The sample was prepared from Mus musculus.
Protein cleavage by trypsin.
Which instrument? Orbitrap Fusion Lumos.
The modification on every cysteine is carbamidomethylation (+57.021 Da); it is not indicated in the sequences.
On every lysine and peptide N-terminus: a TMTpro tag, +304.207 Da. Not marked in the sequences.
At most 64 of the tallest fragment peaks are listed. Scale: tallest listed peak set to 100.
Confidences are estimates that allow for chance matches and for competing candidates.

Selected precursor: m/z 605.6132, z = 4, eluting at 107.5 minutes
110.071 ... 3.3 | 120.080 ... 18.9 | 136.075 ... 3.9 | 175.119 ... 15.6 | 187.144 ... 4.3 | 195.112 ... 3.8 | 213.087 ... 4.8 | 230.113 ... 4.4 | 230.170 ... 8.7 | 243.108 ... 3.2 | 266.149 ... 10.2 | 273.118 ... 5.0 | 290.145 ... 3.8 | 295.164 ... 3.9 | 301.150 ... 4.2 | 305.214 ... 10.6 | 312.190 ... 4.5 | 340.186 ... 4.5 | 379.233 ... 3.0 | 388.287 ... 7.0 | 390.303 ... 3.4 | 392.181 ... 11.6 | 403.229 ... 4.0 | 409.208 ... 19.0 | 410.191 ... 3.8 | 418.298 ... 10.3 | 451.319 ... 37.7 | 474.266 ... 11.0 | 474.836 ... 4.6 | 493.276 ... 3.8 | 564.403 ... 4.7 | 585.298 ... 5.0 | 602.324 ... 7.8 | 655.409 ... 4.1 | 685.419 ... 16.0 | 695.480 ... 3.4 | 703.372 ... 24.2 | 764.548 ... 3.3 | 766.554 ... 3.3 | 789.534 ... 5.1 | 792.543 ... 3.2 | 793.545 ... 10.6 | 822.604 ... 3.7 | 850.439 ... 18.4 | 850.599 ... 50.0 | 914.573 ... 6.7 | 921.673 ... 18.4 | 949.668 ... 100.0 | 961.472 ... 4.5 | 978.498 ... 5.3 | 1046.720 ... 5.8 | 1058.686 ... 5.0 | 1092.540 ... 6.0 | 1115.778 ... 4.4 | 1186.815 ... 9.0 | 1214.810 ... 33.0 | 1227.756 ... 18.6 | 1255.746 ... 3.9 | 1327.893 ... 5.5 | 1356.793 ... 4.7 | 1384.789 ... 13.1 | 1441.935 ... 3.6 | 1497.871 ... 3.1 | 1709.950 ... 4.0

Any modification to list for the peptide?
No modifications to list.

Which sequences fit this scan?
LKVPPAINQFTQALDR (confident)

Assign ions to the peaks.
175.119 = y1 +R | 290.145 = y2 +D | 403.229 = y3 +L | 474.266 = y4 +A | 602.324 = y5 +Q | 703.372 = y6 +T | 850.439 = y7 +F | 978.498 = y8 +Q | 1092.540 = y9 +N | 418.298 = b1 +L | 850.599 = b2 +K | 949.668 = b3 +V | 1046.720 = b4 +P | 1214.810 = b6 +PA | 1327.893 = b7 +I | 1441.935 = b8 +N | 273.118 = y2-NH3 | 585.298 = y5-NH3 | 961.472 = y8-NH3 | 390.303 = a1 | 822.604 = a2 | 921.673 = a3 | 1186.815 = a6 | 195.112 = internal PP | 230.113 = internal TQ | 243.108 = internal NQ | 266.149 = internal PPA | 301.150 = internal TQA | 379.233 = internal PPAI | 493.276 = internal PPAIN | 120.080 = imm(F) | 305.214 = whole tag

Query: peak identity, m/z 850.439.
The peak at m/z 850.439 is y7: the last 7 residues (FTQALDR), charge 1+.

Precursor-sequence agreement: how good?
The mass error is -0.3 ppm, as the calculated m/z is 605.6134.

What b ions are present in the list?
b1, b2, b3, b4, b6, b7 and b8.